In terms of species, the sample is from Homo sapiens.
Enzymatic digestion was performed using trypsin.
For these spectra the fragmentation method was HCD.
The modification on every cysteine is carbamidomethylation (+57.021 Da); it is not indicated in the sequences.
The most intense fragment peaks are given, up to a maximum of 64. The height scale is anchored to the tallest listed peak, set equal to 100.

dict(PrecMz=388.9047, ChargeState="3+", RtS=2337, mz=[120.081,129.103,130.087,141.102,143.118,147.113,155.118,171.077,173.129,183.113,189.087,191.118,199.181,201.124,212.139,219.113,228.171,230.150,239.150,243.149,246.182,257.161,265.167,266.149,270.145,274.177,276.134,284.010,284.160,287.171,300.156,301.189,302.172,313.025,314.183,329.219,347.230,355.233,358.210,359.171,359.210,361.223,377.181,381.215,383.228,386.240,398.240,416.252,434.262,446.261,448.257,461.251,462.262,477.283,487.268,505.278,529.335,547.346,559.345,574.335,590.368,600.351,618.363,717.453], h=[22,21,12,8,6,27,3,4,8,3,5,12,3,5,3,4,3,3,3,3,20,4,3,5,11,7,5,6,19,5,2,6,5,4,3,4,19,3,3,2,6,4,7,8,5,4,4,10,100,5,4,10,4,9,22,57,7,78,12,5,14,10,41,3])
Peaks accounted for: 147.11 is y1, 246.18 is y2, 347.23 is y3, 434.26 is y4, 547.35 is y5, 274.18 is y5 2+, 717.45 is y7, 230.15 is b2, 301.19 is b3, 448.26 is b4, 505.28 is b5, 618.36 is b6, 129.10 is y1-H2O, 130.09 is y1-NH3, 228.17 is y2-H2O, 329.22 is y3-H2O, 416.25 is y4-H2O, 529.34 is y5-H2O, 212.14 is b2-H2O, 284.16 is b3-NH3, 487.27 is b5-H2O, 600.35 is b6-H2O, 477.28 is a5, 590.37 is a6, 383.23 is precursor-NH3 3+, 171.08 is int(ST-H2O), 173.13 is int(IS-CO), 183.11 is int(IS-H2O), 189.09 is int(ST), 191.12 is int(AF-CO), 201.12 is int(IS), 219.11 is int(AF), 276.13 is int(AFG), 302.17 is int(IST), 377.18 is int(TAFG), 120.08 is immonium F
Peptide call: KTAFGIISTVK
Reliability: confident, 99%
Modified residues: none; Molecular formula: C54H93N13O15; Error: +0.7 ppm; Protein's organism: Homo sapiens; Observed mass: 1163.692 Da; Order taken from the database: K1-T2